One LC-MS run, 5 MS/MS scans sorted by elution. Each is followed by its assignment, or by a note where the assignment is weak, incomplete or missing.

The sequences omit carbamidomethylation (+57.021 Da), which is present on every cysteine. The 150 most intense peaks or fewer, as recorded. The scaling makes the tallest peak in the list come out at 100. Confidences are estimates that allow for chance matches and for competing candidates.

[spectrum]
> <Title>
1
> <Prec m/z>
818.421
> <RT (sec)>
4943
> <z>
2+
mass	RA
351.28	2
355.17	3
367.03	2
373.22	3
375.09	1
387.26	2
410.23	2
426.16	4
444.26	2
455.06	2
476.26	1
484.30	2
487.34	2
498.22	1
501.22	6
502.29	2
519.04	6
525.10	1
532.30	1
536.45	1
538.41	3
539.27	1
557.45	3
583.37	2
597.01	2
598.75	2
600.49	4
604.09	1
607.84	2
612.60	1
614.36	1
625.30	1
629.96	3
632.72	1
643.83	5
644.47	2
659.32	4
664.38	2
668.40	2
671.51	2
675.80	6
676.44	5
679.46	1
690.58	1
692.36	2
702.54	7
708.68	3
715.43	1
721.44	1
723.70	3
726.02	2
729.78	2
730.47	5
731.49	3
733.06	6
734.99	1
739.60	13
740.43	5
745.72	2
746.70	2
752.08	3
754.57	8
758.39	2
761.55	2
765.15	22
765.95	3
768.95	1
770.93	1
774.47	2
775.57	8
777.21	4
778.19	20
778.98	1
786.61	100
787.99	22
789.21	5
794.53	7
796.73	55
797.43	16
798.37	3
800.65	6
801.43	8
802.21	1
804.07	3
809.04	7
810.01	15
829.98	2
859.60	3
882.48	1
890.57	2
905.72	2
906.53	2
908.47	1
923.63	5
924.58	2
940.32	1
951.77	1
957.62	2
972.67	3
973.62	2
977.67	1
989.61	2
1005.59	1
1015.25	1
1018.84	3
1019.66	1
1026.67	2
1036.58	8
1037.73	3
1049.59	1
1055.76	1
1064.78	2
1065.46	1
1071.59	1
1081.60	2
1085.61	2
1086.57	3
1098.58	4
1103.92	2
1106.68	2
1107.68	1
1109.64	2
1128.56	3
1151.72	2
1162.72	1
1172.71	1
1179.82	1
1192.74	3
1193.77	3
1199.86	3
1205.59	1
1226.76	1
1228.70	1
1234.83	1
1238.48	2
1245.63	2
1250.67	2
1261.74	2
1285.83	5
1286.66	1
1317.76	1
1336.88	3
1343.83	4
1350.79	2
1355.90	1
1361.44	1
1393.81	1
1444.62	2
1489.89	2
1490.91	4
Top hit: (carb)-LESAGVIESRSLGM(ox)K
Certainty: 0.85
Not ruled out: something else (0.15)
Ions assigned: 355.17 is b3-H2O; 373.22 is b3; 426.16 is b4-H2O; 444.26 is b4; 501.22 is b5; 502.29 is b5 13C; 600.49 is b6; 794.53 is y7; 923.63 is y8; 924.58 is y8 13C; 1036.58 is y9; 1037.73 is y9 13C; 1192.74 is y11; 1193.77 is y11 13C; 1285.83 is b12; 1286.66 is b12 13C

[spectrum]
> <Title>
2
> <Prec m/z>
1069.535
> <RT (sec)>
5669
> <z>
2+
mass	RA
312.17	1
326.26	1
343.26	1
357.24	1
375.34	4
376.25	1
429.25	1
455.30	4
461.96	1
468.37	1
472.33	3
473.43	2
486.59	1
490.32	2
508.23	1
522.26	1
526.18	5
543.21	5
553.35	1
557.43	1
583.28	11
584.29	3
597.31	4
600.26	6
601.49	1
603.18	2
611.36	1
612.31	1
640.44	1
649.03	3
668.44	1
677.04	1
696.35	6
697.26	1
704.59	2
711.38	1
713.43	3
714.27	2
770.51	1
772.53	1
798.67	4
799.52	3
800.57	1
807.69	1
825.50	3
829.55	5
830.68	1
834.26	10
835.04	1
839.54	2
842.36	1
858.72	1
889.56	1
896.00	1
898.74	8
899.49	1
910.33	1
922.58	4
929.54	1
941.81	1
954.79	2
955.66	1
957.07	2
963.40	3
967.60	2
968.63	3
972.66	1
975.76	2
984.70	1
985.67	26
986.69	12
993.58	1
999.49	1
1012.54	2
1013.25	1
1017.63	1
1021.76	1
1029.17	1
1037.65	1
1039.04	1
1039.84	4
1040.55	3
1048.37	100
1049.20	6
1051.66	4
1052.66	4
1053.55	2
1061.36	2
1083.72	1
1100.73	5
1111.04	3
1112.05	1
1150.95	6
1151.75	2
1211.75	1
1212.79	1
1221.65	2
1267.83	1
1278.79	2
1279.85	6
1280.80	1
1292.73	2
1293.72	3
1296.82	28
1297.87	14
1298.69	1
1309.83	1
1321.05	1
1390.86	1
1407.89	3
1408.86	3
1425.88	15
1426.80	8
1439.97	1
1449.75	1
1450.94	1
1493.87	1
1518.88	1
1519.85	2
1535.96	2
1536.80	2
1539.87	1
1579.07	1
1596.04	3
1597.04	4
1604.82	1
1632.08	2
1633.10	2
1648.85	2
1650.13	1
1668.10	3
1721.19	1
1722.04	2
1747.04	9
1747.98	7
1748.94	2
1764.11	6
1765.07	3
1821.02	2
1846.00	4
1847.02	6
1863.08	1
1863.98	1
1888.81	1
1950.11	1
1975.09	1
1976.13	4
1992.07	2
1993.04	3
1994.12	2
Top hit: (carb)-AVEEAGIEPVDRPEIDVEK
Certainty: 0.85
Not ruled out: something else (0.15)
Ions assigned: 375.34 is y3; 376.25 is y3 13C; 455.30 is b4-NH3; 583.28 is b6-NH3; 584.29 is b6-NH3 13C; 649.03 is y11^2; 713.43 is b7; 714.27 is b7 13C; 798.67 is y14^2; 829.55 is y7; 830.68 is y7 13C; 834.26 is y15^2; 898.74 is y16^2; 922.58 is b9-NH3; 967.60 is y8-H2O; 968.63 is y8-NH3; 985.67 is y8; 986.69 is y8 13C; 1100.73 is y9; 1278.79 is y11-H2O; 1279.85 is y11-NH3; 1280.80 is y11-NH3 13C; 1292.73 is b12-NH3; 1296.82 is y11; 1297.87 is y11 13C; 1407.89 is y12-H2O; 1408.86 is y12-NH3; 1425.88 is y12; 1426.80 is y12 13C; 1596.04 is y14; 1597.04 is y14 13C; 1747.04 is b16-NH3; 1747.98 is b16-NH3 13C; 1764.11 is b16; 1765.07 is b16 13C; 1846.00 is b17-NH3; 1847.02 is b17-NH3 13C; 1992.07 is b18

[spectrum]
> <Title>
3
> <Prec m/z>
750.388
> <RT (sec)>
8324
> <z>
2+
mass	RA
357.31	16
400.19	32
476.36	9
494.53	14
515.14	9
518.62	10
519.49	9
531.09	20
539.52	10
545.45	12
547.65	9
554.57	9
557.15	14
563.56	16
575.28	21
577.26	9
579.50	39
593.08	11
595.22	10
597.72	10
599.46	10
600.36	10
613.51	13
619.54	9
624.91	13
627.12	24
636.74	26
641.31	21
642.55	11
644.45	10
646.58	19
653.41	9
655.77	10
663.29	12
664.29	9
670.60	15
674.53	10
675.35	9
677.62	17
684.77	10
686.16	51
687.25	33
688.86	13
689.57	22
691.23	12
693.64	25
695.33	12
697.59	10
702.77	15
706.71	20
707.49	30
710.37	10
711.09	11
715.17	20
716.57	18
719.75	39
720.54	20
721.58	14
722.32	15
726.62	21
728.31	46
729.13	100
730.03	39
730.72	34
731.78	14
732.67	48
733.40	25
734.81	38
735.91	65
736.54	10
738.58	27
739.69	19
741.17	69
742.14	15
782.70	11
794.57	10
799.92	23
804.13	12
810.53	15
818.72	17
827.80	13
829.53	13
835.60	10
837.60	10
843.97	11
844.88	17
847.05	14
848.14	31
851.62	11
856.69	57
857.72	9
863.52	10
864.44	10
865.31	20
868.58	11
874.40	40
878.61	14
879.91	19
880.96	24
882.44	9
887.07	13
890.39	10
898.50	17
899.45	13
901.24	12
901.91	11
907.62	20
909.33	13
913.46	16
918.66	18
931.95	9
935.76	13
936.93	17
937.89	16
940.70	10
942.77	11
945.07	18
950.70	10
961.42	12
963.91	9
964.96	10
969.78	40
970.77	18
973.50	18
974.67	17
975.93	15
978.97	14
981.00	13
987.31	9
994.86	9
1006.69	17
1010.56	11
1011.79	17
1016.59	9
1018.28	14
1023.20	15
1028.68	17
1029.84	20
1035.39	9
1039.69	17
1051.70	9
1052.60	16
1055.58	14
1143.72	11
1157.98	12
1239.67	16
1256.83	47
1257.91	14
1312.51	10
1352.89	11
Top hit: (carb)-AIDGMITNFHLPK
Certainty: 0.85
Not ruled out: something else (0.15)
Ions assigned: 357.31 is y3; 400.19 is b4; 494.53 is y4; 579.50 is y10^2; 644.45 is b6; 741.17 is prec-H2O^2; 856.69 is y7; 857.72 is y7 13C; 969.78 is y8; 970.77 is y8 13C; 1006.69 is b9; 1143.72 is b10; 1256.83 is b11; 1257.91 is b11 13C

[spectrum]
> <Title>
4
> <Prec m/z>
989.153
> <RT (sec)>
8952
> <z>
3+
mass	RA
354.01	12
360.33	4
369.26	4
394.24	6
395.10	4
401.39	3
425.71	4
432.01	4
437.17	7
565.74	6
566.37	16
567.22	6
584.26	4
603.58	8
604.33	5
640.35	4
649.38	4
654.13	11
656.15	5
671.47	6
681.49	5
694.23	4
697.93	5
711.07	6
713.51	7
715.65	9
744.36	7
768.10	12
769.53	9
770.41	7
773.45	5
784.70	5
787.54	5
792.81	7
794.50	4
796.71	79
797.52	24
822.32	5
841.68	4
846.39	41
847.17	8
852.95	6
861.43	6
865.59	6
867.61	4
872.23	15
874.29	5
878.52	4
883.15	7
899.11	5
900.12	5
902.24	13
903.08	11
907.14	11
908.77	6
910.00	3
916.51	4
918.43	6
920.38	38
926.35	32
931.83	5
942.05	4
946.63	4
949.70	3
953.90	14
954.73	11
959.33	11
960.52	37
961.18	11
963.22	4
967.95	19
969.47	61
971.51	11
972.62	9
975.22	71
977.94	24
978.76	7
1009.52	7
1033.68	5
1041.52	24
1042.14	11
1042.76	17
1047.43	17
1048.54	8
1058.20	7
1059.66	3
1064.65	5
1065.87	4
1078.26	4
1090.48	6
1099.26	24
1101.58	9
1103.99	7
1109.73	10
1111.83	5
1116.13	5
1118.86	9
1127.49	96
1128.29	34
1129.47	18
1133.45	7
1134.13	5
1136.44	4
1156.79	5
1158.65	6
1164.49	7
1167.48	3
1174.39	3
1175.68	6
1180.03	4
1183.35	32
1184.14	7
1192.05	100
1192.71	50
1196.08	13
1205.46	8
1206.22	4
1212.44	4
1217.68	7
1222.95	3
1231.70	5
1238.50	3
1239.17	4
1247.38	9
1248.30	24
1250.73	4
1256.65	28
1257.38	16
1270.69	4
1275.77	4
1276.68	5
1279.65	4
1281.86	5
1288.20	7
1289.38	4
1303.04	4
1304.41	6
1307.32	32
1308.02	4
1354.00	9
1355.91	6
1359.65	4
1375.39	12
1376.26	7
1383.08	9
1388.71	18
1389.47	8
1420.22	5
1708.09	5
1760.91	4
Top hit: (carb)-FYTEEGNYDIVGNNTPVFFIRDAIK
Certainty: 0.80
Not ruled out: something else (0.20)
Ions assigned: 354.01 is b2; 566.37 is b4-H2O; 567.22 is b4-H2O 13C; 603.58 is y10^2; 654.13 is y11^2; 711.07 is y12^2; 715.65 is y6; 768.10 is y13^2; 796.71 is y14^2; 846.39 is y15^2; 920.38 is b16-H2O^2; 1009.52 is y8; 1041.52 is y18^2; 1047.43 is b8; 1048.54 is b8 13C; 1127.49 is y20^2; 1192.05 is y21^2; 1257.38 is b10-H2O; 1354.00 is b23^2

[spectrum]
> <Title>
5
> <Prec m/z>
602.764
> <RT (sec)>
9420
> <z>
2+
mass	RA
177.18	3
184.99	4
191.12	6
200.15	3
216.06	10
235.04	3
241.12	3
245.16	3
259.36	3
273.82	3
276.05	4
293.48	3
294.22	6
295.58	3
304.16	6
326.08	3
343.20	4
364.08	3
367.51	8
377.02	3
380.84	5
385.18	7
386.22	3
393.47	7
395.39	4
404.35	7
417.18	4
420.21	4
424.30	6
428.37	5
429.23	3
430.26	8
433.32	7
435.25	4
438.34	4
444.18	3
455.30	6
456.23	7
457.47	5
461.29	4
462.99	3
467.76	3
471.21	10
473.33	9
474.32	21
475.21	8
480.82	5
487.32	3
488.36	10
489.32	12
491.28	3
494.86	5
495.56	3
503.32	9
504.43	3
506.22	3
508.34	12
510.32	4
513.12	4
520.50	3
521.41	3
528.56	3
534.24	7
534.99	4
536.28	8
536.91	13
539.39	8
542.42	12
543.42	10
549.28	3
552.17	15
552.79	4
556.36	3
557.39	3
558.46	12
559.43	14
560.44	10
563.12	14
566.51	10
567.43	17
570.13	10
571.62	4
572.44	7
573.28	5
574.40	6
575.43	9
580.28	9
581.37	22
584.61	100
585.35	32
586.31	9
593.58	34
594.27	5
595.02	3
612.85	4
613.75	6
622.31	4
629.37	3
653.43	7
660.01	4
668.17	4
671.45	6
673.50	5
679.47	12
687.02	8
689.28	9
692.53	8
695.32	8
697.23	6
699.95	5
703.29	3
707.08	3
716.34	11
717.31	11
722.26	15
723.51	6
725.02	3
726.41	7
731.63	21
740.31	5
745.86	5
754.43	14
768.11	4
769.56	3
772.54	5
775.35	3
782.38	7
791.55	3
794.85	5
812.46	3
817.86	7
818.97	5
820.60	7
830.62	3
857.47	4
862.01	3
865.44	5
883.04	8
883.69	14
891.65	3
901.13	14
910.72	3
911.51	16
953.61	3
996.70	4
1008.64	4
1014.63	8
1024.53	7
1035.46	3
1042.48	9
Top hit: (carb)-FLETYDVMGS
Certainty: 0.85
Not ruled out: something else (0.15)
Ions assigned: 191.12 is b1; 294.22 is y3; 304.16 is b2; 433.32 is b3; 508.34 is y5; 534.24 is b4; 593.58 is prec-H2O^2; 679.47 is b5-H2O; 754.43 is y7-H2O; 812.46 is b6; 911.51 is b7; 1014.63 is y9; 1024.53 is b8-H2O; 1042.48 is b8

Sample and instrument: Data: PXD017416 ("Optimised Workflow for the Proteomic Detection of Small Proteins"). Sample: Bacillus subtilis subsp. subtilis str. 168. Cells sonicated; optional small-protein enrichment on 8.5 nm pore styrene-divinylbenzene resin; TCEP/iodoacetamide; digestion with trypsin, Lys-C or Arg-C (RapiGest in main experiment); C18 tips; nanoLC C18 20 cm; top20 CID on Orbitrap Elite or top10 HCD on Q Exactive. Recorded for this sample: strain: 168 trp+; material: cells; extract: Lys-C digest; method: LTQ Orbitrap Elite, CID. The proteins were cleaved with trypsin. How were the ions fragmented? By CID. Fragment tolerance: 0.5 m/z.